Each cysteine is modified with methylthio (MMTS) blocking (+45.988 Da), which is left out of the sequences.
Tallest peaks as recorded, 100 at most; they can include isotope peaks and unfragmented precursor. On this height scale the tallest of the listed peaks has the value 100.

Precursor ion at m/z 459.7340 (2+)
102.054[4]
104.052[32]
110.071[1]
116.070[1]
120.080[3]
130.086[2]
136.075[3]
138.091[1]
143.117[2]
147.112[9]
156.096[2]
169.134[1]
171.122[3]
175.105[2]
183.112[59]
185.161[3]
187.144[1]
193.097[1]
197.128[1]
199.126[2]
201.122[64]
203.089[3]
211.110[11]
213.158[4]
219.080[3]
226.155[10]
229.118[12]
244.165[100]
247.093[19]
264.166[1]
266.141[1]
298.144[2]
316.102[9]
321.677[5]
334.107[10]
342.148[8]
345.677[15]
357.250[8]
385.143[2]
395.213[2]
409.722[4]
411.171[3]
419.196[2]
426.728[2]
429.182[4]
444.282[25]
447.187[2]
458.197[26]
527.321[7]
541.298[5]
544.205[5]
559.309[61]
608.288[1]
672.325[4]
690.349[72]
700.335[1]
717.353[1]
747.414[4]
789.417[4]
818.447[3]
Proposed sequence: EVMDSLPK
Confidence: 0.99
Formula: C39H67N9O14S
Calculated monoisotopic mass: 917.4528 Da
Error: +0.7 ppm
Matched intensity: 70%
Backbone bonds with an ion: 7 of 7
Order not shown by the fragments: none
Peak assignments:
a1: 102.054
imm. M: 104.052
y1-NH3: 130.086
y1: 147.112
a2: 201.122
b2-H2O: 211.110
y2-H2O: 226.155
b2: 229.118
y2: 244.165
internal-MDS: 334.107
b3-H2O: 342.148
y6++: 345.677
y3: 357.250
y7++: 395.213
y4: 444.282
y5-H2O: 541.298
b5-H2O: 544.205
y5: 559.309
y6: 690.349
y7: 789.417

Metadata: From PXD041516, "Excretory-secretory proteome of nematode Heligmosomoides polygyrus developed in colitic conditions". Organism: Heligmosomoides polygyrus bakeri. Experimental condition: material: excretory-secretory products; time: L4 stage (6 days post infection). The enzyme used for digestion was trypsin. Acquisition instrument: LTQ Orbitrap Elite.